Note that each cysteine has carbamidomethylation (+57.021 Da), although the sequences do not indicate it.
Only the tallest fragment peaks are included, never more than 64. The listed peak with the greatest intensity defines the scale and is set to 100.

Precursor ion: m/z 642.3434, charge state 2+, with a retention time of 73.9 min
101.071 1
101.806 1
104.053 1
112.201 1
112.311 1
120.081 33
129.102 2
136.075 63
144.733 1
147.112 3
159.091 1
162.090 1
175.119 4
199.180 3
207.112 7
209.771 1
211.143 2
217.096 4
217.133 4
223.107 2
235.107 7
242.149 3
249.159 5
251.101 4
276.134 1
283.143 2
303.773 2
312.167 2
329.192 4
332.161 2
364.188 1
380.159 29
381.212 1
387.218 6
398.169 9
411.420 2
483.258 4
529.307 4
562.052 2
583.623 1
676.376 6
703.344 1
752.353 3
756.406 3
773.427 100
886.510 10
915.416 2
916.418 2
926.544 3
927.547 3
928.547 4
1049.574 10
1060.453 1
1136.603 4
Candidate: FSYLPFSLGPR (almost certain)
PTMs: none
Intensity explained: 83%
Backbone bonds with an ion: 8 of 10
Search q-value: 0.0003
Protein match: Cholesterol 24-hydroxylase (LOC116302235, A0A6P8IKY2)
Residues the ladder does not order: S7-L8, G9-P10
Explained peaks: y7+ = 773.427, immonium Y = 136.075, immonium F = 120.081, b3-H2O+ = 380.159, y8+ = 886.510, y9+ = 1049.574, b3+ = 398.169, b2+ = 235.107, a2+ = 207.112, y7++ = 387.218, y6+ = 676.376, y1+ = 175.119, y10+ = 1136.603, b2-H2O+ = 217.096, y3+ = 329.192, SY internal = 251.101, y5+ = 529.307, y7-NH3+ = 756.406, PFS internal = 332.161, y3-NH3+ = 312.167, LP internal = 211.143, SY-CO internal = 223.107, SYL internal = 364.188

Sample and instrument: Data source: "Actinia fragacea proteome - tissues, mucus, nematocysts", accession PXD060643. Source organism: Actinia fragacea. Conditions of this sample: material: nematocysts; extract: SDT buffer protein extract, trypsin digest. Digestion: trypsin. Which instrument? Q Exactive HF.